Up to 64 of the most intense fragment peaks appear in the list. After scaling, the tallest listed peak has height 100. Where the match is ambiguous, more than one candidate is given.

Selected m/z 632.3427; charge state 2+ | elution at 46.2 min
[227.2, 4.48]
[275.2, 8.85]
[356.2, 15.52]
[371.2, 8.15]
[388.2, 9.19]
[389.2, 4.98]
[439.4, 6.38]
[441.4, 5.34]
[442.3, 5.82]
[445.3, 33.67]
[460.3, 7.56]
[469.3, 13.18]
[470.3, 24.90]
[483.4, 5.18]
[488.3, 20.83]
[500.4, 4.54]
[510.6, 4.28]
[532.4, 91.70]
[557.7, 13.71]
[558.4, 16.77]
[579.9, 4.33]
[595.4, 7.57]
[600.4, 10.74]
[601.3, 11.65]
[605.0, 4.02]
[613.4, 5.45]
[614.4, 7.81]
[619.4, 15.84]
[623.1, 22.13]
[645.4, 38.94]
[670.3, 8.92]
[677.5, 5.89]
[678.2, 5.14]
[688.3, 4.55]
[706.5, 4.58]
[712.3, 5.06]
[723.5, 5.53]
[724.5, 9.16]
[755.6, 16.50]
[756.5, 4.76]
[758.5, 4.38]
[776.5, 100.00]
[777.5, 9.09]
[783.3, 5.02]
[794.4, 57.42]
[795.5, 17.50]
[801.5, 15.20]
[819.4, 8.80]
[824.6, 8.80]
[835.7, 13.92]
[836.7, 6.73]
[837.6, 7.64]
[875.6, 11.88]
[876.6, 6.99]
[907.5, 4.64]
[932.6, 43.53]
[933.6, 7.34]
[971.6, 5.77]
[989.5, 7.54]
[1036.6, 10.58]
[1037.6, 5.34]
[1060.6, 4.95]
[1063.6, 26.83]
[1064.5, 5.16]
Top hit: no peptide assigned
Neutral mass: 1262.671 Da

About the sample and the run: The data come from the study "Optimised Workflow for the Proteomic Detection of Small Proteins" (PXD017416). Species: Bacillus subtilis subsp. subtilis str. 168. Recorded for this sample: strain: 168 trp+; material: cells (intracellular proteins); extract: Lys-C digest; method: LTQ Orbitrap Elite, CID. MS2 fragmentation method: CID. MS2 resolution: low (0.5 m/z tolerance).